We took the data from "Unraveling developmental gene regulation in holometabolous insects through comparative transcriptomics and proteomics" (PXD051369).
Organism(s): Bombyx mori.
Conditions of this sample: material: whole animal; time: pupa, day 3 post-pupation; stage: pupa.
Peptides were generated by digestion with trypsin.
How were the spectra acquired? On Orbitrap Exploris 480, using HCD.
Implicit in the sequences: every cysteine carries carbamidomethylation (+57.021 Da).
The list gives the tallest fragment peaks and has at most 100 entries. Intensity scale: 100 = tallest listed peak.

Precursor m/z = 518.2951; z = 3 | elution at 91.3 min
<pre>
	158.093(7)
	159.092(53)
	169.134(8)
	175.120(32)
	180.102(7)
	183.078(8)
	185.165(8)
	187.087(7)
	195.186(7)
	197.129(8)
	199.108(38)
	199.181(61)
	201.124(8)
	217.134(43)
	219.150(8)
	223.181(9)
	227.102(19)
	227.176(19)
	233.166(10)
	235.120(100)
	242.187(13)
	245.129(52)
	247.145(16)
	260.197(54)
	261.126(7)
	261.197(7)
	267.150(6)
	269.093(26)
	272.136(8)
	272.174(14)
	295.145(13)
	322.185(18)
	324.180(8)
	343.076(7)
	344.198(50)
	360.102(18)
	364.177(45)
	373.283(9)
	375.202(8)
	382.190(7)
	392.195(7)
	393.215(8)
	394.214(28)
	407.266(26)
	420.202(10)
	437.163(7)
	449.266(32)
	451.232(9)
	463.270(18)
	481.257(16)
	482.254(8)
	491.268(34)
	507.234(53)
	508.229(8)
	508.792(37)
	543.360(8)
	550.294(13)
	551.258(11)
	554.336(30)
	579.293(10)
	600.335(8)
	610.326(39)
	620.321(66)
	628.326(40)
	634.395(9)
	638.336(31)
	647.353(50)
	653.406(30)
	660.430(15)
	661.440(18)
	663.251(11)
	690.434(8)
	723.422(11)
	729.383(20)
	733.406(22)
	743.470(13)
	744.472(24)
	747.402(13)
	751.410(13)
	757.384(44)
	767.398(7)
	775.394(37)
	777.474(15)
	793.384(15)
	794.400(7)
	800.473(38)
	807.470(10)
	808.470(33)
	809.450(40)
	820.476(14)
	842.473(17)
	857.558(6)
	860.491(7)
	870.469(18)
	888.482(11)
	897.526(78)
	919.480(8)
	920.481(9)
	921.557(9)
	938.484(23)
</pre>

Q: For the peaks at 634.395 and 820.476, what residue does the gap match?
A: The spacing comes out at 186.081. That corresponds to tryptophan (W), residue mass 186.079.

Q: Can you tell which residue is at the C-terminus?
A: Arginine, i.e. R.

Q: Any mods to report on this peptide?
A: No, none to report.

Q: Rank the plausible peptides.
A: KLPPPTWIISMNR, 0.99

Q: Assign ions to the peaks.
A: y5 at 620.321 | y4 at 507.234 | imm(W) at 159.092 | y1 at 175.120 | y6 at 733.406 | b7 at 820.476 | b2 at 242.187 | y9-H2O(2+) at 550.294 | y3 at 420.202 | b6 at 634.395 | y7 iso1 at 920.481 | y7 at 919.480 | y2-NH3 at 272.136 | y1-NH3 at 158.093

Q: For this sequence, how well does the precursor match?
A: Referenced to the computed m/z of 518.2938, the error is +2.5 ppm.

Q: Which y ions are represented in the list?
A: y1, y3, y4, y5, y6 and y7.